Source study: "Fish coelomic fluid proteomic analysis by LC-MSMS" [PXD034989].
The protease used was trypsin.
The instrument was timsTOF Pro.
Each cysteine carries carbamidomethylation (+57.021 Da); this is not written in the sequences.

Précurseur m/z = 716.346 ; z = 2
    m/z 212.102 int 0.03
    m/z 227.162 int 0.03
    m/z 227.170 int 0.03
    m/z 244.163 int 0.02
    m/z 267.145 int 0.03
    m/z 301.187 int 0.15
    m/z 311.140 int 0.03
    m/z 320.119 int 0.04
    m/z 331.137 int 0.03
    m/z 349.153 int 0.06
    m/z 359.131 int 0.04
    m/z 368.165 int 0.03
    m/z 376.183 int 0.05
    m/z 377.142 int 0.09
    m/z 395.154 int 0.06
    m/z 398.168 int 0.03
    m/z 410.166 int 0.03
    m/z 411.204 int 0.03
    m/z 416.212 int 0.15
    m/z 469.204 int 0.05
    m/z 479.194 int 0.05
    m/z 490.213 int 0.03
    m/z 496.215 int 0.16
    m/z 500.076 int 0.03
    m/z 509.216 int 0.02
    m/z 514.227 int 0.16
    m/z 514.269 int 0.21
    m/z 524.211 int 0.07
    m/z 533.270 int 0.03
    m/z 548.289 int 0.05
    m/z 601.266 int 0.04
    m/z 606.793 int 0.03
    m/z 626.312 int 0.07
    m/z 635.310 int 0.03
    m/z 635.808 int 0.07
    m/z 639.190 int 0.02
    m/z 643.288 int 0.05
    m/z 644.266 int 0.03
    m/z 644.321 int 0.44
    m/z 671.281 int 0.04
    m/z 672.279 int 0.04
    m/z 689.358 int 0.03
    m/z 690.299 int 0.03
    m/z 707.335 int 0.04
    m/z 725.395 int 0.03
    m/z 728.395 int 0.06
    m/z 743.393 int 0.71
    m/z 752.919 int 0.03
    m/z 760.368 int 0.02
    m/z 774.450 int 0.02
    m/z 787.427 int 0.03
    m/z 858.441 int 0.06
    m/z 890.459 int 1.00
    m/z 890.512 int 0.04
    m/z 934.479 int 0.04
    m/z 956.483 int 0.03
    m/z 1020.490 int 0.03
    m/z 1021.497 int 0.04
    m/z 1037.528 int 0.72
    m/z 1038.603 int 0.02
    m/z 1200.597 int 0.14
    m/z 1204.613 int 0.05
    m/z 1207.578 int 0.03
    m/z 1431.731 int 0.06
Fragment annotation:
y2+: 244.16
y3+: 301.19
y4+: 416.21
y6+: 644.32
y7+: 743.39
y8+: 890.46
y9+: 1037.53
y10+: 1200.60
b4+: 395.15
y6-H2O+: 626.31
y9-NH3+: 1020.49
y11-H2O++: 635.31
y11-NH3++: 635.81
b4-H2O+: 377.14
b5-H2O+: 524.21
b6-H2O+: 671.28
precursor-H2O++: 707.34
int. YF: 311.14
int. FVE: 376.18
int. SYF: 398.17
Potential peptides:
  GSSYFFVEVDGPK (confidence 0.99)
Chemical formula: C67H94N14O21; Bond coverage: 8 of 12; Observed mass: 1430.677 Da; Order not shown by the fragments: G1-S3, E8-V9, P12-K13